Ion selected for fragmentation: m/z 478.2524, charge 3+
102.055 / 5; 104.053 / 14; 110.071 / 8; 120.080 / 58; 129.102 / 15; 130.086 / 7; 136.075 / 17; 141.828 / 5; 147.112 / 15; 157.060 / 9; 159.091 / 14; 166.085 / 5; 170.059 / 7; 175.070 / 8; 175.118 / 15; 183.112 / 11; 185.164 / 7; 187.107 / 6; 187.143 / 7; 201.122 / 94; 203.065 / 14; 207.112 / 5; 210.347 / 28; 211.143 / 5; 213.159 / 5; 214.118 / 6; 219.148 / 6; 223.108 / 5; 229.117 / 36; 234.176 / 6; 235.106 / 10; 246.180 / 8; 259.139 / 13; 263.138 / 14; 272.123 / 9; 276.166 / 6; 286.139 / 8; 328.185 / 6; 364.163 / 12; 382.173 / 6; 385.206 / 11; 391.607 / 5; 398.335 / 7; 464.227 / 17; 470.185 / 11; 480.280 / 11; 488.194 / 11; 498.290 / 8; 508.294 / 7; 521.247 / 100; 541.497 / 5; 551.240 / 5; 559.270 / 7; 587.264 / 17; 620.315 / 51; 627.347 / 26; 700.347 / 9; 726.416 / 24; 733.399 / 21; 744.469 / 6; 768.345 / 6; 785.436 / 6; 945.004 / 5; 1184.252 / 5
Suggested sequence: SDIGDVLLVGGMTR (prob. 0.99)
Modifications: none; Chemical formula: C60H105N17O21S; Precursor mass error: -2.6 ppm; Explained intensity: 39%; Backbone bonds with an ion: 9 of 13; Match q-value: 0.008; Order not shown by the fragments: S1-D2, I3-D5, G11-M12
Peaks accounted for: M immonium = 104.05, a2 = 175.07, y1 = 175.12, b2 = 203.07, int VGG = 214.12, y2-NH3 = 259.14, int GDV = 272.12, y2 = 276.17, int DIG = 286.14, int DVL = 328.19, int IGDV = 385.21, y4 = 464.23, b5-H2O = 470.19, b5 = 488.19, y5 = 521.25, a6 = 559.27, b6 = 587.26, y6 = 620.32, b7 = 700.35, y7 = 733.40

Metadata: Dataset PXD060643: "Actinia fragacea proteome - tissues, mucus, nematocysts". This one is from Actinia fragacea. Conditions of this sample: extract: SDT buffer protein extract, trypsin digest. The proteins had been digested by trypsin. Acquisition: HCD on Q Exactive HF.